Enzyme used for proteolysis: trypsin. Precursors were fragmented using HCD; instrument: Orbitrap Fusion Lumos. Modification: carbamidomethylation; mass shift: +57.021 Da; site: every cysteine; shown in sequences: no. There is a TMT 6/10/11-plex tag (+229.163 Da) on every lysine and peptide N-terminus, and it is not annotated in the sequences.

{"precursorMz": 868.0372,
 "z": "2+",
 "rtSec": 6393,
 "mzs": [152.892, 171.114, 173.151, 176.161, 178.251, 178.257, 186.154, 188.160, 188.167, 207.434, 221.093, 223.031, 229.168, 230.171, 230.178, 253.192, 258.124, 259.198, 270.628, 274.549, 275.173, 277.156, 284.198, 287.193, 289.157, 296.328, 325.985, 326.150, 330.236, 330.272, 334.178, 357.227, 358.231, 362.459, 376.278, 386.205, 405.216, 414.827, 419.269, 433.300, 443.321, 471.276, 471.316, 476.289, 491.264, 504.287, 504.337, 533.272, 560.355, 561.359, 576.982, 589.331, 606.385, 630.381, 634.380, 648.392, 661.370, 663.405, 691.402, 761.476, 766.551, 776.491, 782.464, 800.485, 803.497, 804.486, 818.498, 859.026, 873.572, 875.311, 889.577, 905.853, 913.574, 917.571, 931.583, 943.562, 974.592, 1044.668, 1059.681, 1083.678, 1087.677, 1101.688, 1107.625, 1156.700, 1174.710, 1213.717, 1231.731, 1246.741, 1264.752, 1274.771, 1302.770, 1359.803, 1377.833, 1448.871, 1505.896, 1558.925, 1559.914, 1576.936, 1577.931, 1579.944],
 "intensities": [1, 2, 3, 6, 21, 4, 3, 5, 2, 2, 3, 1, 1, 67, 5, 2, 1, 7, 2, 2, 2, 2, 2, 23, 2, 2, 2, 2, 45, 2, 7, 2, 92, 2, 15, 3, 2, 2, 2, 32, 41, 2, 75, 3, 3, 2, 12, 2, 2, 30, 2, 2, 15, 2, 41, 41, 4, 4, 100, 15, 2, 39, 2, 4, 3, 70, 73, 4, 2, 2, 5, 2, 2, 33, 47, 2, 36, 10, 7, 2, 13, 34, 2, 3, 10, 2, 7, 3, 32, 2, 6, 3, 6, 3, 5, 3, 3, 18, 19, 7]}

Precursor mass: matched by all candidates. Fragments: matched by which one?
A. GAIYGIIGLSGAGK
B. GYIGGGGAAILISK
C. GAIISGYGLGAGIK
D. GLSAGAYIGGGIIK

The answer is A, GAIYGIIGLSGAGK.

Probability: 0.99
Ion assignments: 171.114: int. GI; 221.093: int. YG; 230.171: cleaved tag; 259.198: a(1); 277.156: int. IY; 284.198: int. GII; 287.193: b(1); 330.236: a(2); 334.178: int. IYG; 358.231: b(2); 376.278: y(1); 405.216: int. AIYG; 433.300: y(2); 443.321: a(3); 471.316: b(3); 504.337: y(3); 561.359: y(4); 606.385: a(4); 630.381: y(5)-H2O; 634.380: b(4); 648.392: y(5); 663.405: a(5); 691.402: b(5); 761.476: y(6); 776.491: a(6); 800.485: y(7)-H2O; 804.486: b(6); 818.498: y(7); 859.026: precursor-H2O++; 889.577: a(7); 913.574: y(8)-H2O; 917.571: b(7); 931.583: y(8); 974.592: b(8); 1044.668: y(9); 1059.681: a(9); 1083.678: y(10)-H2O; 1087.677: b(9); 1101.688: y(10); 1156.700: b(10)-H2O; 1174.710: b(10); 1213.717: b(11)-H2O; 1231.731: b(11); 1246.741: y(11)-H2O; 1264.752: y(11); 1274.771: a(12); 1302.770: b(12); 1359.803: b(13); 1377.833: y(12); 1448.871: y(13)